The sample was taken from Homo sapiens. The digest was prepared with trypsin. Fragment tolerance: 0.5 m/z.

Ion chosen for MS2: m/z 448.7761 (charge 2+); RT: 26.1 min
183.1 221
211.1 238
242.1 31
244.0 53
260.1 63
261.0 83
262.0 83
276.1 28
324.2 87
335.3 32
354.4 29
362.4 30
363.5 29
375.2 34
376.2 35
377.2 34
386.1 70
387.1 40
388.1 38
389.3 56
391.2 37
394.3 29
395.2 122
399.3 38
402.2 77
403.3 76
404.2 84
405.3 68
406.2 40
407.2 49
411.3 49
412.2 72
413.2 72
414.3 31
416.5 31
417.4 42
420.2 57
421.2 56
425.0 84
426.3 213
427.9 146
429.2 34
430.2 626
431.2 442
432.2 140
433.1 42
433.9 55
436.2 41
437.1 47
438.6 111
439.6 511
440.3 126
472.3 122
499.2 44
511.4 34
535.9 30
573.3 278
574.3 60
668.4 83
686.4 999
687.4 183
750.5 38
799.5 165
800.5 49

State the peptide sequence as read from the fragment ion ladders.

Precursor m/z 448.7761 at 2+ works out to 895.538 Da neutral mass.

y fragments, read from the C-terminus, starting with one water and one proton (19.018):
y2 276.1: +257.1 = perhaps A + W, or E + K/Q, or R + T (order unknown)
y3 375.2: +99.1 = V
y4 472.3: +97.1 = P
y5 573.3: +101.0 = T
y6 686.4: +113.1 = L/I
y7 799.5: +113.1 = L/I
Gap between the last y ion and the whole peptide (MH+): 97.0 = P

b-ion series, N-terminus onward, starting at 1.007 (a proton):
b2 211.1: +210.1 = perhaps L/I + P (order unknown)
b3 324.2: +113.1 = L/I
b(n) 750.5: +426.3 = a gap (residues unknown)
Gap between the last b ion and the whole peptide (MH+, less water): 128.0 = K/Q

Given the precursor mass, the b ion at 750.5 and the y ion at 276.1 break bonds that are 129.0 apart: E

It matches PLLTPVEK, which is 895.538 Da by calculation. Telling L from I or K from Q takes more than these masses.

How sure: 0.99
Marked peaks: a2 183.1 | b2 211.1 | y2 276.1 | b3 324.2 | y3 375.2 | b4-H2O 407.2 | precursor-H2O 2+ 439.6 | y4 472.3 | y5 573.3 | y5 13C 574.3 | y6-H2O 668.4 | y6 686.4 | y6 13C 687.4 | b7 750.5 | y7 799.5 | y7 13C 800.5